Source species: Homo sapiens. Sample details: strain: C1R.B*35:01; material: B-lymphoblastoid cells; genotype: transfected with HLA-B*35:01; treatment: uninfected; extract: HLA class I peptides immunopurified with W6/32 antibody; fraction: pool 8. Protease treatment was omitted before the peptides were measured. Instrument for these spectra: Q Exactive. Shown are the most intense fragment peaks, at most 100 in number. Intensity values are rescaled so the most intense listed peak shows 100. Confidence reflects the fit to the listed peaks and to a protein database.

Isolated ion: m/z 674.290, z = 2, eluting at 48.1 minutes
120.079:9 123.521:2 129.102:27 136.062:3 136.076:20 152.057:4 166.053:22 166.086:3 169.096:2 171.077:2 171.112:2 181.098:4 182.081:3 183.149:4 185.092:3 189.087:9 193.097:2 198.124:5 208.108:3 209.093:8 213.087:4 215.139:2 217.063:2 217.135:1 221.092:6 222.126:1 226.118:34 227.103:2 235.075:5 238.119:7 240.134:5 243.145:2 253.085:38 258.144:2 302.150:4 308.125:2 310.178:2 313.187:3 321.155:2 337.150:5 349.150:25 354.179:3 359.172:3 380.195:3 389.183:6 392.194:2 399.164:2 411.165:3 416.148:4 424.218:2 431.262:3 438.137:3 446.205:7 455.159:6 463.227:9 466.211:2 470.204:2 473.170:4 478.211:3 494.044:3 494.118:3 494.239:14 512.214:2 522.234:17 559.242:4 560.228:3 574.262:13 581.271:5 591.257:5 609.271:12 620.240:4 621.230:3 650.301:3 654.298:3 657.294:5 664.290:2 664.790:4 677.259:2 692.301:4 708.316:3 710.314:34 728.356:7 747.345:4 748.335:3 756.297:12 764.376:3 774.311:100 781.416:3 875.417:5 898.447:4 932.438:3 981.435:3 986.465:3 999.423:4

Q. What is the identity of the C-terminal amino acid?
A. Methionine, i.e. M.

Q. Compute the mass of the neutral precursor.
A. 1346.565 Da; that is (m/z − 1.00728) times 2.

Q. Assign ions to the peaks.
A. 166.053 y1+; 253.085 y2+; 416.148 y3+; 473.170 y4+; 620.240 y5+; 677.259 y6+; 774.311 y7+; 999.423 y9+; 221.092 b2+; 349.150 b3+; 446.205 b4+; 574.262 b5+; 189.087 y2-CH4SO+; 235.075 y2-H2O+; 455.159 y4-H2O+; 710.314 y7-CH4SO+; 756.297 y7-H2O+; 193.097 a2+; 321.155 a3+; 198.124 internal QP-CO; 226.118 internal QP; 302.150 internal PGF; 308.125 internal GYS; 354.179 internal QPQ; 359.172 internal PGFG; 380.195 internal PQPG; 522.234 internal PGFGY; 609.271 internal PGFGYS; 120.079 immonium F; 136.076 immonium Y

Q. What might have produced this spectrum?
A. YGQPQPGFGYSM[Oxidation]
Conf.: high, 99%